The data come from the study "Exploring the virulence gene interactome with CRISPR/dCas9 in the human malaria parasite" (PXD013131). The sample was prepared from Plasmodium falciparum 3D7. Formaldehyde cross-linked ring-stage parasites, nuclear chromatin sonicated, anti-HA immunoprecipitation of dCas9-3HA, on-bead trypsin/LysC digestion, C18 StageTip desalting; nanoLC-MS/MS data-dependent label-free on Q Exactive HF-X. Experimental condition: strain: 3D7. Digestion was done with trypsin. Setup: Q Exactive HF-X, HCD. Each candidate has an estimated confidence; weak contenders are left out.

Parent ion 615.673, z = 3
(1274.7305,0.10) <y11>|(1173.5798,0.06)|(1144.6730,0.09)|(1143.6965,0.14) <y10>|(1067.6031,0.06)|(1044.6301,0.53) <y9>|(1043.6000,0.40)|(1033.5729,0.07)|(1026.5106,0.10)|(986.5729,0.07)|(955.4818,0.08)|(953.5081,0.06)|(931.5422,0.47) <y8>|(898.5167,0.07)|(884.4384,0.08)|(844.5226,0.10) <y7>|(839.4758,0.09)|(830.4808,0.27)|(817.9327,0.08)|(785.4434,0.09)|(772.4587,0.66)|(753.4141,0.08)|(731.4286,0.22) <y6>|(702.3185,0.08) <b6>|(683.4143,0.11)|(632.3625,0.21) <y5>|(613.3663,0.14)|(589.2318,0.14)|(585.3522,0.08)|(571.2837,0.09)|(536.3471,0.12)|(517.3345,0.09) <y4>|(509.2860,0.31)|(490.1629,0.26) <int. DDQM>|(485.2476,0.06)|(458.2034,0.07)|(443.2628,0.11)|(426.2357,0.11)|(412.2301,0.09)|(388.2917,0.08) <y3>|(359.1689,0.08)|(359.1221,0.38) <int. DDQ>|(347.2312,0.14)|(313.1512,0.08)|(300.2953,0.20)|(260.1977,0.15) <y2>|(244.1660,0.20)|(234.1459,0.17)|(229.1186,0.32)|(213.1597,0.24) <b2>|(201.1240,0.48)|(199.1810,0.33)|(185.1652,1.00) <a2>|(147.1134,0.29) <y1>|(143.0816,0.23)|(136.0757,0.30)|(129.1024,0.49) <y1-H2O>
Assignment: LVDDQMVLSLVDEKLK - almost certain, 99%
Mods: none
Formula: C81H141N19O27S
Calculated monoisotopic mass: 1843.9965 Da
Intensity explained: 43%
Backbone bonds with an ion: 12 of 15
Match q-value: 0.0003
Protein match: Adenylate kinase 1 (AK1, Q8IJV6)
Protein positions: 86-101
Organism: Plasmodium falciparum
Neutral mass: 1843.997 Da
Residues whose order the peaks leave open: L1-V2, D3-Q5